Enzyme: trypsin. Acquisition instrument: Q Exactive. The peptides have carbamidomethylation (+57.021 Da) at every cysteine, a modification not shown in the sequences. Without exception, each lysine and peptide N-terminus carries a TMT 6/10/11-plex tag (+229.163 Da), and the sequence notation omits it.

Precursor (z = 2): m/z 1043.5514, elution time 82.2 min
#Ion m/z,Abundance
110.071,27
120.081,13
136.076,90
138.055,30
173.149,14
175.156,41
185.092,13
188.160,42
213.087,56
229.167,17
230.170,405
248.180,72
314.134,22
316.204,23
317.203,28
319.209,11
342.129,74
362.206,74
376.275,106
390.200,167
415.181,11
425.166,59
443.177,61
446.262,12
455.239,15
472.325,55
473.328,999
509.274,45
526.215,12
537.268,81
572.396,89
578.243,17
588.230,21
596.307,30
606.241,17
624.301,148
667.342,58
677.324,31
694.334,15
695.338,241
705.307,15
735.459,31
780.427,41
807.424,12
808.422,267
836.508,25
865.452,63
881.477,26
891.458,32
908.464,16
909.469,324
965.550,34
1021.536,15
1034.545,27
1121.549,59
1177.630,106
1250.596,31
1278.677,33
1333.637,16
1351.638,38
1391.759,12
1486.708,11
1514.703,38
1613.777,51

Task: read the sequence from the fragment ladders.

At charge 2+, a precursor m/z of 1043.5514 gives a neutral mass of 2085.088 Da.

The y series goes from the C-terminus, and its starting value is water plus a proton (19.018):
y1 376.275: +357.257 = K(+229.16)
y2 473.328: +97.053 = P
y3 572.396: +99.068 = V
y4 735.459: +163.063 = Y
y5 836.508: +101.049 = T
y6 965.550: +129.042 = E
y8 1177.630: +212.080 = possibly D + P (order not shown)
y9 1278.677: +101.047 = T
y10 1391.759: +113.082 = L/I
What is left from the last y ion to MH+: 694.34 = a gap, not read here

b ions read from the N-terminal end; the starting point is a proton (1.007):
b1 390.200: +389.193 = C(+57.02) with the terminal +229.16
b2 537.268: +147.068 = F
b3 624.301: +87.033 = S
b4 695.338: +71.037 = A
b5 808.422: +113.084 = L/I
b6 909.469: +101.047 = T
b8 1121.549: +212.080 = possibly D + P (order not shown)
b9 1250.596: +129.047 = E
b10 1351.638: +101.042 = T
b11 1514.703: +163.065 = Y
b12 1613.777: +99.074 = V
(MH+ - H2O) less the final b ion: 454.31 = possibly K(+229.16) + P (order not shown)

Result: CFSALT<212.080>ETYVPK, incomplete where a mass is shown. L is written for L/I.

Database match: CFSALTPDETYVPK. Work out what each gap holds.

Gap 212.080 -> PD (212.080)
The peptide's calculated mass is 2085.086 Da.

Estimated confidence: 99%
Identified fragments: 376.28 = y1 +K | 473.33 = y2 +P | 572.40 = y3 +V | 735.46 = y4 +Y | 836.51 = y5 +T | 965.55 = y6 +E | 1177.63 = y8 +PD | 1278.68 = y9 +T | 1391.76 = y10 +L | 390.20 = b1 +C | 537.27 = b2 +F | 624.30 = b3 +S | 695.34 = b4 +A | 808.42 = b5 +L | 909.47 = b6 +T | 1121.55 = b8 +PD | 1250.60 = b9 +E | 1351.64 = b10 +T | 1514.70 = b11 +Y | 1613.78 = b12 +V | 677.32 = b4-H2O | 891.46 = b6-H2O | 1333.64 = b10-H2O | 362.21 = a1 | 509.27 = a2 | 596.31 = a3 | 667.34 = a4 | 780.43 = a5 | 881.48 = a6 | 1486.71 = a11 | 1034.55 = precursor-H2O 2+ | 185.09 = int PD-CO | 213.09 = int PD | 314.13 = int TPD | 342.13 = int PDE | 443.18 = int TPDE | 606.24 = int PDETY | 705.31 = int PDETYV | 120.08 = F immonium | 136.08 = Y immonium | 230.17 = whole tag